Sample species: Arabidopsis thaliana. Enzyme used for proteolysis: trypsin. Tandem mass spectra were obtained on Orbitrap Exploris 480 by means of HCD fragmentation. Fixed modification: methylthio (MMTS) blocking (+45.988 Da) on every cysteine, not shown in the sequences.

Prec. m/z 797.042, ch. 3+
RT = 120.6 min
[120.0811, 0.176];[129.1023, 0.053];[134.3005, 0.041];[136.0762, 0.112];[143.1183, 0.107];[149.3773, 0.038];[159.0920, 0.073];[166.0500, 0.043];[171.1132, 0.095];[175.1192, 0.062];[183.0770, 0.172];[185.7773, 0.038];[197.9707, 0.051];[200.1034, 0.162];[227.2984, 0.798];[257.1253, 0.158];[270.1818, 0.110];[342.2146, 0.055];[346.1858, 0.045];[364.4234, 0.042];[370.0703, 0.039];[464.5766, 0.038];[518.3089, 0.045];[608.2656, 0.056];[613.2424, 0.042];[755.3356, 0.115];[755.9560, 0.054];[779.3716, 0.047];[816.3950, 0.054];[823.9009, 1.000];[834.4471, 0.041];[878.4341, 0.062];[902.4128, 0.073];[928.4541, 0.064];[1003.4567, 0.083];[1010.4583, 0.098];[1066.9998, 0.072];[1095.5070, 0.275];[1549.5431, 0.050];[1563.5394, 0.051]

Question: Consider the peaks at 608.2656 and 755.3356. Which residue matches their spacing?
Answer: They sit 147.0700 apart, and that matches phenylalanine (F) (residue mass 147.0684).

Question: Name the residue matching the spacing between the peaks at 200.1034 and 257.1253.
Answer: The spacing comes out at 57.0219. That corresponds to glycine (G), residue mass 57.0215.

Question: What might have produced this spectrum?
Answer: AQGLEEDPRNYLTFFCLGNR
Posterior probability: 0.99

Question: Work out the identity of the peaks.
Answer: 120.0811: imm. F, 136.0762: imm. Y, 143.1183: internal GL-CO, 171.1132: internal GL, 175.1192: y1, 183.0770: b2-NH3, 200.1034: b2, 257.1253: b3, 346.1858: y3, 608.2656: y5, 755.3356: y6, 823.9009: y13(2+), 1003.4567: y8, 1010.4583: y16(2+), 1066.9998: y17(2+), 1095.5070: y18(2+)

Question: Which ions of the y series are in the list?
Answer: y1, y3, y5, y6, y8, y13, y16, y17 and y18.

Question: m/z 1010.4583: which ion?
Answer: Identity of m/z 1010.4583: y16(2+) - the last 16 residues (EEDPRNYLTFFCLGNR), charge 2+.